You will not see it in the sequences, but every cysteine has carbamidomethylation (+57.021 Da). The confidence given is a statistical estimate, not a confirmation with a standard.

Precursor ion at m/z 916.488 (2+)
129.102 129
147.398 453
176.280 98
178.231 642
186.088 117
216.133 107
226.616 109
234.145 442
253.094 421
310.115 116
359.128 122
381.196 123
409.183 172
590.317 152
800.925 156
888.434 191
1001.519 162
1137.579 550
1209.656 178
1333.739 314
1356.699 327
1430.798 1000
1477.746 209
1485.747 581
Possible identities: {"HDGVTLHQLLQNEISK": 0.99}
Modified residues: none; Formula: C79H130N24O26; Protein match: ferroxidase (LOC113500566, A0A7E5W9P7); Organism: Trichoplusia ni; Measured neutral mass: 1830.961 Da
Peak annotations: 1485.747 -> b13 | 234.145 -> y2 | 253.094 -> b2 | 1356.699 -> b12 | 888.434 -> b8 | 1209.656 -> y10 | 409.183 -> b4 | 1001.519 -> b9 | 590.317 -> y5 | 129.102 -> y1-H2O | 310.115 -> b3 | 216.133 -> y2-H2O

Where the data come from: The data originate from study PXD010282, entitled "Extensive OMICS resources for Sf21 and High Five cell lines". The study covers Spodoptera frugiperda and Trichoplusia ni. enzyme=trypsin. Fragments with a clear isotope pattern were recalculated as singly charged ions.